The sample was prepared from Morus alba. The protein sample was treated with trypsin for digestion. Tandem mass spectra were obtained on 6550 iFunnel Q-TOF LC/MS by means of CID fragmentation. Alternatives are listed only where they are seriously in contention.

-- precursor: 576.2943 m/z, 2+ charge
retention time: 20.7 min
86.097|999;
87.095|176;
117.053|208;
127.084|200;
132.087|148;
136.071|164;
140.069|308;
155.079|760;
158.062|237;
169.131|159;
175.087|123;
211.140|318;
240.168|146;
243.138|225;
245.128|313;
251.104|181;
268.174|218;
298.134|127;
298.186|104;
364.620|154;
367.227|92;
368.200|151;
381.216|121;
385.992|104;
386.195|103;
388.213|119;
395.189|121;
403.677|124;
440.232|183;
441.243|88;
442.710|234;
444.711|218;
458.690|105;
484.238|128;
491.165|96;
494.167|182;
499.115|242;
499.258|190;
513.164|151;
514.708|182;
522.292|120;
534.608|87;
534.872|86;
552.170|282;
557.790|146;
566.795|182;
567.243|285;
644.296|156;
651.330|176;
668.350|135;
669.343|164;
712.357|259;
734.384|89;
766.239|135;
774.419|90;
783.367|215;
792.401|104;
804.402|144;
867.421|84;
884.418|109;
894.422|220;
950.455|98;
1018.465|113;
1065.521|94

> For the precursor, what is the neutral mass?
1150.574 Da, from (m/z − 1.00728) × 2.

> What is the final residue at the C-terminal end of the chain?
It is arginine (R).

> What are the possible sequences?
{"GPITDEVHQR": "almost certain"}

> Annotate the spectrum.
  440.232 y3
  668.350 y5
  783.367 y6
  884.418 y7
  442.710 y7^2+
  499.258 y8^2+
  155.079 b2
  484.238 b5
  712.357 b7
  651.330 y5-NH3
  240.168 a3
  86.097 imm(L/I)

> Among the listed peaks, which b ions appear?
b2, b5 and b7.

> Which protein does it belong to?
Lysosomal alpha-mannosidase (L484_008686, W9R0K3, Morus notabilis), residues 560 to 569.

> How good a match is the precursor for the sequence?
Since the calculated m/z is 576.2938, the error works out to +0.8 ppm.